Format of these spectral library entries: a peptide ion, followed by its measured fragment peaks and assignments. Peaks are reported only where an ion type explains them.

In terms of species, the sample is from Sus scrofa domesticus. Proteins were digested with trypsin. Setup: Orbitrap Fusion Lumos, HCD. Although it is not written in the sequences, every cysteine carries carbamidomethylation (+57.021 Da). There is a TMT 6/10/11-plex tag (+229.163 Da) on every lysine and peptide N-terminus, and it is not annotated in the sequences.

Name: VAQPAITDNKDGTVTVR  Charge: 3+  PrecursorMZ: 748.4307
- Mz=1715.944 | relInt=4 | assignment=y14
- Mz=1218.699 | relInt=4 | assignment=y9
- Mz=1025.581 | relInt=6 | assignment=b8
- Mz=858.478 | relInt=12 | assignment=y14^2
- Mz=809.508 | relInt=6 | assignment=b6
- Mz=806.458 | relInt=8 | assignment=b11^2
- Mz=730.372 | relInt=4 | assignment=y7-NH3
- Mz=729.387 | relInt=7 | assignment=y7-H2O
- Mz=696.424 | relInt=19 | assignment=b5
- Mz=668.429 | relInt=4 | assignment=a5
- Mz=632.372 | relInt=100 | assignment=y6
- Mz=614.361 | relInt=6 | assignment=y6-H2O
- Mz=609.853 | relInt=17 | assignment=y9^2
- Mz=587.335 | relInt=8 | assignment=internal DNK
- Mz=528.334 | relInt=52 | assignment=b3
- Mz=500.339 | relInt=17 | assignment=a3
- Mz=400.276 | relInt=39 | assignment=b2
- Mz=375.235 | relInt=4 | assignment=y3
- Mz=372.281 | relInt=6 | assignment=a2
- Mz=358.208 | relInt=6 | assignment=y3-NH3
- Mz=329.238 | relInt=33 | assignment=b1
- Mz=301.243 | relInt=26 | assignment=a1
- Mz=282.181 | relInt=3 | assignment=internal PAI
- Mz=274.187 | relInt=4 | assignment=y2
- Mz=257.160 | relInt=3 | assignment=y2-NH3
- Mz=230.170 | relInt=95 | assignment=intact tag
- Mz=201.123 | relInt=5 | assignment=internal TV
- Mz=200.103 | relInt=5 | assignment=internal AQ
- Mz=175.119 | relInt=40 | assignment=y1
- Mz=173.128 | relInt=6 | assignment=internal TV-CO
- Mz=169.097 | relInt=8 | assignment=internal PA
- Mz=158.092 | relInt=7 | assignment=y1-NH3
- Mz=141.102 | relInt=5 | assignment=internal PA-CO
Match confidence: 0.99

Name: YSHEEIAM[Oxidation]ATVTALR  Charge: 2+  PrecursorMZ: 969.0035
- Mz=1128.640 | relInt=7 | assignment=y11-CH4SO M+1
- Mz=1127.642 | relInt=6 | assignment=y11-CH4SO
- Mz=1059.528 | relInt=6 | assignment=b7
- Mz=998.601 | relInt=5 | assignment=y10-CH4SO
- Mz=989.496 | relInt=6 | assignment=b6 M+1
- Mz=988.495 | relInt=6 | assignment=b6
- Mz=960.498 | relInt=6 | assignment=precursor-NH3^2
- Mz=885.514 | relInt=8 | assignment=y9-CH4SO
- Mz=875.410 | relInt=21 | assignment=b5
- Mz=847.415 | relInt=6 | assignment=a5
- Mz=746.366 | relInt=14 | assignment=b4
- Mz=731.441 | relInt=7 | assignment=y7
- Mz=718.371 | relInt=6 | assignment=a4
- Mz=617.324 | relInt=17 | assignment=b3
- Mz=589.329 | relInt=19 | assignment=a3
- Mz=559.356 | relInt=11 | assignment=y5
- Mz=530.271 | relInt=9 | assignment=b7^2
- Mz=483.183 | relInt=8 | assignment=internal SHEE
- Mz=480.266 | relInt=17 | assignment=b2
- Mz=452.271 | relInt=9 | assignment=a2
- Mz=393.234 | relInt=26 | assignment=b1
- Mz=365.239 | relInt=19 | assignment=a1
- Mz=359.240 | relInt=11 | assignment=y3
- Mz=354.141 | relInt=6 | assignment=internal SHE
- Mz=271.176 | relInt=6 | assignment=y2-NH3
- Mz=230.170 | relInt=100 | assignment=intact tag
- Mz=175.119 | relInt=28 | assignment=y1
- Mz=158.092 | relInt=6 | assignment=y1-NH3
- Mz=110.071 | relInt=9 | assignment=H immonium
Match confidence: 0.99